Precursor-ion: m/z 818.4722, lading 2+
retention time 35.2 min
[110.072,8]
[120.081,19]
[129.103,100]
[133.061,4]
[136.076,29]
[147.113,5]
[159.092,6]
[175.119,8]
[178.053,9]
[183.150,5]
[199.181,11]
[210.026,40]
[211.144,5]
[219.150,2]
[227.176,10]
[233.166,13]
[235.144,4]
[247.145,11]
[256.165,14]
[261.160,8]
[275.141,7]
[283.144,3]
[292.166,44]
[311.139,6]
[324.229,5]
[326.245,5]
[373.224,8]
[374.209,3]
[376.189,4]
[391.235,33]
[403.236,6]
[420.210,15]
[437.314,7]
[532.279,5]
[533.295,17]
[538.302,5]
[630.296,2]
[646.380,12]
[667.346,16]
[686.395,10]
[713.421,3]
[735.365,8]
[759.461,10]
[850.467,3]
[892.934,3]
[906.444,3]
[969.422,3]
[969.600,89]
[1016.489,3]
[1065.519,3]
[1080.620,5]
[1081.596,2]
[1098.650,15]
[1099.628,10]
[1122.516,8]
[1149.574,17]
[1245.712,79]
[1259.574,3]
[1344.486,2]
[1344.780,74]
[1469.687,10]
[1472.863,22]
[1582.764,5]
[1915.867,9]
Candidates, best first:
* YKVFEPILLLGTDK, probability 99%
Modified residues: none | Formula: C79H126N16O21 | Mass error: +0.9 ppm | Matched intensity: 73% | Bond coverage: 10 of 13 | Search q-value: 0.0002 | Measured neutral mass: 1634.930 Da | Residues the ladder does not order: P6-I7, G11-D13
Marked peaks: y1-H2O = 129.103, y9 = 969.600, y11 = 1245.712, y12 = 1344.780, b2 = 292.166, b3 = 391.235, immonium Y = 136.076, y13 = 1472.863, immonium F = 120.081, y5 = 533.295, b5 = 667.346, y10 = 1098.650, y4 = 420.210, y6 = 646.380, int. VF = 247.145, int. IL-CO = 199.181, int. IL = 227.176, y7 = 759.461, b3-H2O = 373.224, b2-NH3 = 275.141, int. PILL = 437.314, int. PIL = 324.229, b4 = 538.302, y1 = 147.113, int. PI = 211.144, int. PI-CO = 183.150, int. VFE = 376.189, b3-NH3 = 374.209, int. VF-CO = 219.150

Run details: The sample material stems from Acanthamoeba castellanii str. Neff. Experimental condition: strain: Neff; material: purified mature cyst walls. Proteolytic enzyme: trypsin.